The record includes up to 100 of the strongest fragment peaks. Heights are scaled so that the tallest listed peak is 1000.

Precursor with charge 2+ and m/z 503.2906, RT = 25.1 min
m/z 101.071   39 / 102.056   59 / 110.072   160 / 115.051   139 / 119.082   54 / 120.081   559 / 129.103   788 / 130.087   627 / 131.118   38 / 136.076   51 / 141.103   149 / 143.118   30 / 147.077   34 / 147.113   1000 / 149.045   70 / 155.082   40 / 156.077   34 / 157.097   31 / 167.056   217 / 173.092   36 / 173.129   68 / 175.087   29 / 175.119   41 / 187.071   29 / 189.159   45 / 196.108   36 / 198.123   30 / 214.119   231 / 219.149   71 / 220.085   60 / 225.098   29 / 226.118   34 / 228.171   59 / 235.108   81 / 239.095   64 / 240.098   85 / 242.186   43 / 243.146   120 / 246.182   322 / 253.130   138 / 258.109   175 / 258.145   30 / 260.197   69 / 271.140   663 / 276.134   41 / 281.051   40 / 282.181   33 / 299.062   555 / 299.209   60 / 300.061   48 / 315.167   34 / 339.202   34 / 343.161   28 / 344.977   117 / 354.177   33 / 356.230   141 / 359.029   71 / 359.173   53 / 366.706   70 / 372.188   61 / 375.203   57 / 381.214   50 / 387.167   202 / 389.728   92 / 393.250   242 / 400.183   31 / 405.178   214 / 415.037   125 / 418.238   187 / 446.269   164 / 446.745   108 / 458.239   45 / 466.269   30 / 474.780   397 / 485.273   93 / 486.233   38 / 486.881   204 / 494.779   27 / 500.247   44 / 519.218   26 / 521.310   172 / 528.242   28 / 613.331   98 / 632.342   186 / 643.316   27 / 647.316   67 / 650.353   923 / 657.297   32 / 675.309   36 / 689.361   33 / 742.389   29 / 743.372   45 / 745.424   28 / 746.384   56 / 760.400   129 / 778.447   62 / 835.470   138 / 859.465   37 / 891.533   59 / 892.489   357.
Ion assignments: 101.071 imm Q; 102.056 imm E; 120.081 imm F; 129.103 y(1)-H2O; 130.087 y(1)-NH3; 147.113 y(1); 228.171 y(2)-H2O; 246.182 y(2); 339.202 b(2)-NH3; 356.230 b(2); 372.188 b(5)-NH3^2; 375.203 internal-QFV; 387.167 internal-EQF-H2O; 393.250 y(3); 405.178 internal-EQF; 446.745 y(6)^2; 485.273 b(3); 494.779 p-NH3^2; 500.247 internal-K(gg)EQ; 521.310 y(4); 613.331 b(4); 632.342 y(5)-H2O; 647.316 internal-K(gg)EQF; 650.353 y(5); 742.389 b(5)-H2O; 743.372 b(5)-NH3; 760.400 b(5); 859.465 b(6); 892.489 y(6)
Peptide: LK(gg)EQFVK (very strong, 99%)
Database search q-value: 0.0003
From protein: Gamma-tubulin complex component 6 (TUBGCP6, Q96RT7)
Residues: 709-715

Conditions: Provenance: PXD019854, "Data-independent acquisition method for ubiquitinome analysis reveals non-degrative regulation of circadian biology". The sample material stems from Homo sapiens. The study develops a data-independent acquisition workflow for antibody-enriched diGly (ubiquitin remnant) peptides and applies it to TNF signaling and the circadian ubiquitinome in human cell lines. Sample details: strain: U2OS; material: cells; treatment: MG132 (proteasome inhibitor); dose: 10 µM; time: 4 h; medium: DMEM with 10% fetal bovine serum; extract: diGly (K-ε-GG) antibody enrichment; fraction: pool P2. enzyme=trypsin. MS/MS on Q Exactive, fragmentation by HCD.